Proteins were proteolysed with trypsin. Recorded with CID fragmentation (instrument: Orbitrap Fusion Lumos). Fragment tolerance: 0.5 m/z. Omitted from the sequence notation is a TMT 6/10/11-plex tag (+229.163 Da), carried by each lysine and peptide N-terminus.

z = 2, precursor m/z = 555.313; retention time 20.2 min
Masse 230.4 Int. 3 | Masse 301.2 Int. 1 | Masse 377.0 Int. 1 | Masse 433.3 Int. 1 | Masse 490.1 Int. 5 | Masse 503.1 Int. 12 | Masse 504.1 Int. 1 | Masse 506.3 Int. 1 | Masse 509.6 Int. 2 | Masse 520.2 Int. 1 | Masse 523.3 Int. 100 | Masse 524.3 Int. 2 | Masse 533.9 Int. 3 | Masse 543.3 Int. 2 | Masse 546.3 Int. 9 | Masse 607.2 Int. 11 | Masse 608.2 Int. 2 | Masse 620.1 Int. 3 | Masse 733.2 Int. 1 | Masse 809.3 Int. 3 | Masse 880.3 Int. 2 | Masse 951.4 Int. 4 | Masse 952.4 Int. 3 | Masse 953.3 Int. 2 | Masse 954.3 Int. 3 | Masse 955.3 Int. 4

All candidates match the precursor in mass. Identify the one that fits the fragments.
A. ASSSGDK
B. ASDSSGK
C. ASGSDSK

Final answer: B, ASDSSGK.

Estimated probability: 98%
Assignments: {"b3": 503.1, "b3 isotope": 504.1, "precursor-H2O 2+": 546.3, "y4": 607.2, "y4 isotope": 608.2, "y6": 809.3}